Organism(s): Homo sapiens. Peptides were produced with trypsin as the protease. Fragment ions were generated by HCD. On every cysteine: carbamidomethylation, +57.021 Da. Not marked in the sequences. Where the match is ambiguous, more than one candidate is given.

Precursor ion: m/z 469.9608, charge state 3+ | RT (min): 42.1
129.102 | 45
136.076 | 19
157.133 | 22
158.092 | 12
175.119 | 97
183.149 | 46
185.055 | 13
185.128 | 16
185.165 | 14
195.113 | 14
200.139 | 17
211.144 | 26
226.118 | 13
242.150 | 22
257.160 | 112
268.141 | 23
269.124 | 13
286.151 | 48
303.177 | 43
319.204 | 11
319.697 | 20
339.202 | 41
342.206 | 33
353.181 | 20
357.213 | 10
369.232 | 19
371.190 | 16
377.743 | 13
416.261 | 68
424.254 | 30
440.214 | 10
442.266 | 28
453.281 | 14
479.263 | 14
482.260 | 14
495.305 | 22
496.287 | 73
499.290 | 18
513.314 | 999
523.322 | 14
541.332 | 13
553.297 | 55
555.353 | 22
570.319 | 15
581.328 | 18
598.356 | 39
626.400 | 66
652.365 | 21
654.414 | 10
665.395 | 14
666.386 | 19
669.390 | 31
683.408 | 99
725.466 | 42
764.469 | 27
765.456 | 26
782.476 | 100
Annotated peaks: 157.133 a2, 158.092 y1-NH3, 175.119 y1, 183.149 int IP-CO, 185.128 b2, 200.139 int AK, 211.144 int IP, 242.150 int IQ, 257.160 y4^2, 286.151 y2-NH3, 303.177 y2, 339.202 int PLQ, 342.206 b6^2, 353.181 int EIQ-H2O, 371.190 int EIQ, 416.261 y3, 424.254 b4-H2O, 442.266 b4, 495.305 y4-H2O, 496.287 y4-NH3, 499.290 int KEIQ, 513.314 y4, 555.353 b5, 626.400 y5, 665.395 b6-H2O, 666.386 b6-NH3, 683.408 b6, 725.466 y6, 764.469 b7-H2O, 765.456 b7-NH3, 782.476 b7
Best hit: IAKEIQVIPLQR (0.99)
Mods: none | Formula: C64H114N18O17 | Error: -0.3 ppm | Cleavages seen: 9 of 11 | Protein's organism: Homo sapiens | Neutral mass: 1406.861 Da | Order not fixed by the main ion series: I1-A2, K3-E4